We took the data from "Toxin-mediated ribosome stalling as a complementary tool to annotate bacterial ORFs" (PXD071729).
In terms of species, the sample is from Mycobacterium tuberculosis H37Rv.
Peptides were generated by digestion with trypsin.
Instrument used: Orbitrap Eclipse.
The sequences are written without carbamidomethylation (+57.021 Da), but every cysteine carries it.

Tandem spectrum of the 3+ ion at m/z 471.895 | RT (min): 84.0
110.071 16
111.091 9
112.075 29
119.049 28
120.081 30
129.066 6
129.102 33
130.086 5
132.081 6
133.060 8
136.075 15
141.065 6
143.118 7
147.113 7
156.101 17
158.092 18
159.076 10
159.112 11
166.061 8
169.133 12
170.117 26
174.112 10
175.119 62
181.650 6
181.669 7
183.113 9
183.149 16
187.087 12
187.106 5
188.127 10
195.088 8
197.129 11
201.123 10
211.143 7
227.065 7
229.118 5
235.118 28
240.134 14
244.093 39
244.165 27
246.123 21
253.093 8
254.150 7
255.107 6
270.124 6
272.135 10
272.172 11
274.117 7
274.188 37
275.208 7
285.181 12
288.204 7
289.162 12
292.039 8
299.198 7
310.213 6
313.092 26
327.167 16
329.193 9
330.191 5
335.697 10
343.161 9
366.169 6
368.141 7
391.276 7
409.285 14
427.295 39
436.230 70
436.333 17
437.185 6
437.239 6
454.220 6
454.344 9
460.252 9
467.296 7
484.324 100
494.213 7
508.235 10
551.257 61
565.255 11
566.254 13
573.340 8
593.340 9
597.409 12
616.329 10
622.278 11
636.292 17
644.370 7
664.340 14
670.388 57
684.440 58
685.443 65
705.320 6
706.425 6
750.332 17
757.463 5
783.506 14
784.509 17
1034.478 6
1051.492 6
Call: GAPHMAANLDFNR (prob. 0.99)
Chemical formula: C60H92N20O18S | Monoisotopic mass: 1412.6619 Da | Backbone bonds with an ion: 10 of 12 | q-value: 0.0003 | Source protein: Possible dioxygenase (Rv3161c, O53311) | Location: 130-142 | Taxon: Mycobacterium tuberculosis | Order not fixed by the main ion series: G1-A2, P3-H4
Fragment matches: 110.071 immonium H | 120.081 immonium F | 129.066 b2 | 158.092 y1-NH3 | 175.119 y1 | 272.135 y2-NH3 | 289.162 y2 | 343.161 int. NLD | 436.230 y3 | 494.213 b5 | 508.235 int. PHMAA | 551.257 y4 | 565.255 b6 | 622.278 int. PHMAAN | 636.292 b7 | 664.340 y5 | 750.332 b8 | 1034.478 y9-NH3 | 1051.492 y9
Likely interfering peptide: ASVSIPVLR, 2+, precursor 471.29. Ions: 159.076 b2 | 288.204 y2 | 484.324 y4 | 597.409 y5 | 684.440 y6 | 783.506 y7